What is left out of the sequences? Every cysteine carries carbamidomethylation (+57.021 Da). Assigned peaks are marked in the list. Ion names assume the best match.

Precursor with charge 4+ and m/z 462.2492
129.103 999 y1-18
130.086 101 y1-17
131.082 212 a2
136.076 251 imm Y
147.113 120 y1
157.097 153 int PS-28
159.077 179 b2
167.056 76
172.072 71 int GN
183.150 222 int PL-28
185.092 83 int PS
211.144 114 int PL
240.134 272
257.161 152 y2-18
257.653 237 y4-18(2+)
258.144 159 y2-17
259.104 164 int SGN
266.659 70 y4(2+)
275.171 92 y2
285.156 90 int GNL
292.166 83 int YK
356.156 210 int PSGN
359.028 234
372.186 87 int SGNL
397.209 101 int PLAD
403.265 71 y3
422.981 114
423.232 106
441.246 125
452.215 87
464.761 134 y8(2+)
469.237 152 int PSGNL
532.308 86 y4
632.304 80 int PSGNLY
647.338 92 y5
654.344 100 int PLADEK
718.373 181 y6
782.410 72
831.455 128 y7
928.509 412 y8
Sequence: GTPSGNLYKPLADEKQK
Estimated confidence: secure, 99%
Close rivals: nothing close
Mods: none
Precursor mass error: +2.4 ppm
Backbone bonds with an ion: 9 of 16
Measured neutral mass: 1844.968 Da
Stretches of unproven order: G1-T2, P3-K9

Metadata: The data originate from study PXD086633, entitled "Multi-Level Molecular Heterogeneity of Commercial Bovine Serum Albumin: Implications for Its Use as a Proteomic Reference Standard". Sample: Bos taurus. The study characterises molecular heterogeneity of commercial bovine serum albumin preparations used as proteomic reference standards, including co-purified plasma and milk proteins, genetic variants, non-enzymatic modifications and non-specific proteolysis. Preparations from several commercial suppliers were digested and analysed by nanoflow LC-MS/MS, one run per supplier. Proteins were subjected to digestion with trypsin. The fragmentation method was HCD, and the measurements were made on Q Exactive.